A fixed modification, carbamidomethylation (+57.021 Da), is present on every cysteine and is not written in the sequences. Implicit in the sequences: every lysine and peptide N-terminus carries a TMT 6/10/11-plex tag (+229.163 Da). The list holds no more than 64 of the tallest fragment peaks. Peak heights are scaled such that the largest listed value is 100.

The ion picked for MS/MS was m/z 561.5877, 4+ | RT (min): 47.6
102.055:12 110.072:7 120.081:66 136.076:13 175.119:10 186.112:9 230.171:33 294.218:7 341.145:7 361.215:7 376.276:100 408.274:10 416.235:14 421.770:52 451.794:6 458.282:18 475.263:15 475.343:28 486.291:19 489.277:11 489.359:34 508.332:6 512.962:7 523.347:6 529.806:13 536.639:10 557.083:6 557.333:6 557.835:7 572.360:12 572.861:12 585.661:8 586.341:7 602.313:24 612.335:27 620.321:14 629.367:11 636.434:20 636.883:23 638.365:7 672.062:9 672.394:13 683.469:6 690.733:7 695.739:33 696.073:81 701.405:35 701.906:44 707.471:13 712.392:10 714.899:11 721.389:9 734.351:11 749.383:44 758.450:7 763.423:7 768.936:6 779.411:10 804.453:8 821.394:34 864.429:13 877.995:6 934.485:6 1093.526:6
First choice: KVESLQEEIAFLK + a sodium ion in place of a proton (+21.982 Da) (site open)
Certainty: good, 90%
Alternative assignments: n/a
Protein match: Vimentin (Vim, P31000) | Organism: Rattus norvegicus | Measured neutral mass: 2242.322 Da
Peak identities: 102.055 imm E, 120.081 imm F, 230.171 cleaved tag, 294.218 b1++, 376.276 y1, 408.274 b3++, 451.794 b4++, 486.291 y6++, 489.359 y2, 508.332 b5++, 557.083 parent-H2O++++, 557.333 parent-NH3++++, 572.360 b6++, 572.861 b6++ isotope, 636.434 y3, 636.883 b7++, 707.471 y4, 712.392 b8++, 714.899 y10++, 768.936 b9++, 804.453 b10++, 877.995 b11++

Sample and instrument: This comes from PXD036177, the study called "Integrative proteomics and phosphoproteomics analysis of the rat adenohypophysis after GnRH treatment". This one is from Rattus norvegicus. Experimental condition: material: adenohypophysis; multiplexed conditions: negative control and GnRH (gonadorelin) treated. Enzyme used for proteolysis: trypsin. Acquired on Q Exactive HF with HCD.